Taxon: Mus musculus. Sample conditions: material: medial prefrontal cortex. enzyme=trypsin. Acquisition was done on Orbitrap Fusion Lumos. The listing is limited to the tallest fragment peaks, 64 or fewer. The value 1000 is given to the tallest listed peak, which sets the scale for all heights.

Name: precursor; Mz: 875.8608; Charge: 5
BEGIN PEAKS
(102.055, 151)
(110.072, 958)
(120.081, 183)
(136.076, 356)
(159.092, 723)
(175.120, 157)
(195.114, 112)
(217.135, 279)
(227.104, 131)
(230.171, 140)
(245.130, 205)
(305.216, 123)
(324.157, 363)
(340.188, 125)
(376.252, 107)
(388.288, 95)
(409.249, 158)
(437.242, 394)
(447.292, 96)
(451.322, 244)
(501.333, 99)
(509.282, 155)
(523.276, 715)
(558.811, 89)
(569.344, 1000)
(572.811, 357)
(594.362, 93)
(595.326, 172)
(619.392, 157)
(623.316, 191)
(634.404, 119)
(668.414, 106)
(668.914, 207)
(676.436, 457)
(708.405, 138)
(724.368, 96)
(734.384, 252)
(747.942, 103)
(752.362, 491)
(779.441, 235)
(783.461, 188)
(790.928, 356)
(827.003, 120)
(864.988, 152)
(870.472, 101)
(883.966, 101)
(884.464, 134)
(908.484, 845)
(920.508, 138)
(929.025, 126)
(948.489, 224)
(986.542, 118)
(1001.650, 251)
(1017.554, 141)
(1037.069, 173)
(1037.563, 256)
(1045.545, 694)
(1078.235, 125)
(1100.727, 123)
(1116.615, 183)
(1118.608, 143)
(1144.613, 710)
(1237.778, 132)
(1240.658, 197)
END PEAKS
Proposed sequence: [+304.2071]-AAFGGAEHVPPELWEPFYTDQYAQEHVK[+304.2071]PPVTR
Certainty: 0.99
Other candidates: none
Modified residues: a TMTpro tag on the N-terminus and a TMTpro tag on K28
Formula: C191[13C]14H298N46[15N]4O56
Calculated monoisotopic mass: 4374.2359 Da
Cleavages seen: 23 of 32
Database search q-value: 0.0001
From protein: Calmodulin-regulated spectrin-associated protein 3 (Camsap3, Q80VC9)
Protein positions: 44-76
Taxon: Mus musculus
Fragment annotation:
BEGIN PEAKS
(102.055, 151) (immonium E)
(110.072, 958) (immonium H)
(120.081, 183) (immonium F)
(136.076, 356) (immonium Y)
(159.092, 723) (immonium W)
(175.120, 157) (y1)
(195.114, 112) (internal PP)
(217.135, 279) (internal PF-CO)
(227.104, 131) (internal PE)
(230.171, 140) (unknown)
(245.130, 205) (internal PF)
(305.216, 123) (intact tag)
(324.157, 363) (internal PPE)
(340.188, 125) (internal PEL)
(376.252, 107) (b1)
(388.288, 95) (unknown)
(409.249, 158) (unknown)
(437.242, 394) (internal PPEL)
(447.292, 96) (b2)
(451.322, 244) (unknown)
(501.333, 99) (y6^2)
(509.282, 155) (unknown)
(523.276, 715) (b8^2)
(558.811, 89) (unknown)
(569.344, 1000) (y5)
(572.811, 357) (b9^2)
(594.362, 93) (b3)
(595.326, 172) (unknown)
(619.392, 157) (y8^2)
(623.316, 191) (unknown)
(634.404, 119) (unknown)
(668.414, 106) (unknown)
(668.914, 207) (unknown)
(676.436, 457) (unknown)
(708.405, 138) (b5)
(724.368, 96) (unknown)
(734.384, 252) (b12^2)
(747.942, 103) (y10^2)
(752.362, 491) (internal PPELWE)
(779.441, 235) (b6)
(783.461, 188) (y11^2)
(790.928, 356) (b13^2)
(827.003, 120) (unknown)
(864.988, 152) (y12^2)
(870.472, 101) (unknown)
(883.966, 101) (b14^2)
(884.464, 134) (b14^2 iso1)
(908.484, 845) (b7)
(920.508, 138) (y13-NH3^2)
(929.025, 126) (y13^2)
(948.489, 224) (b15^2)
(986.542, 118) (y14^2)
(1001.650, 251) (y6)
(1017.554, 141) (a8)
(1037.069, 173) (y15^2)
(1037.563, 256) (y15^2 iso1)
(1045.545, 694) (b8)
(1078.235, 125) (unknown)
(1100.727, 123) (y7)
(1116.615, 183) (a9)
(1118.608, 143) (unknown)
(1144.613, 710) (b9)
(1237.778, 132) (y8)
(1240.658, 197) (y18^2)
END PEAKS